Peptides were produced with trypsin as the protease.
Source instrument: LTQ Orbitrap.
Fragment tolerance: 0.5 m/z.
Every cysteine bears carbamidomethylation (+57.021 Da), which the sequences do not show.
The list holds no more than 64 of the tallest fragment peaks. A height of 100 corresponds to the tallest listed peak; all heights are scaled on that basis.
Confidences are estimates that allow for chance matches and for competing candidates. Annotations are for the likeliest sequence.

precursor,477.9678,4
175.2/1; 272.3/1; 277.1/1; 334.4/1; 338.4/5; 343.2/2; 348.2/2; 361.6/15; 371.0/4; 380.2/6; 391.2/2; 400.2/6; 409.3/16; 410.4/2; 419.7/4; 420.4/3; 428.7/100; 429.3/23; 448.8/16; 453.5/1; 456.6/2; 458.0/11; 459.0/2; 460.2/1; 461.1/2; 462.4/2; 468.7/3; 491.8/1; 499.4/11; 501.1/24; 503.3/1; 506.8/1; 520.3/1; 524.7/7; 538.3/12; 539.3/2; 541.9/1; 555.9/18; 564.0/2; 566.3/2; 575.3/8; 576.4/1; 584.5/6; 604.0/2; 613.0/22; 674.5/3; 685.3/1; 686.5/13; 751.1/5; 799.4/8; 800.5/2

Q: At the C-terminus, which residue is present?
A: It is arginine (R).

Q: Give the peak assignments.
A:
409.3 → y3 +AYR
538.3 → y4 +E
343.2 → y5++ +F
799.4 → y7 +GG
400.2 → y7++
499.4 → b8++
555.9 → b9++ +I
584.5 → b10++ +G
613.0 → b11++ +G
686.5 → b12++ +F
458.0 → b12+++
751.1 → b13++ +E
501.1 → b13+++
575.3 → b10-H2O++
564.0 → b11-H3PO4++
604.0 → b11-H2O++
410.4 → y3 M+1
539.3 → y4 M+1

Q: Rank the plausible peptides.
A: {"HGERHS[+79.9663]NVIGGFEAYR": 0.99}

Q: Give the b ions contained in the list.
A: b8, b9, b10, b11, b12 and b13.

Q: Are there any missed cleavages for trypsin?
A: 1 in total, after R4.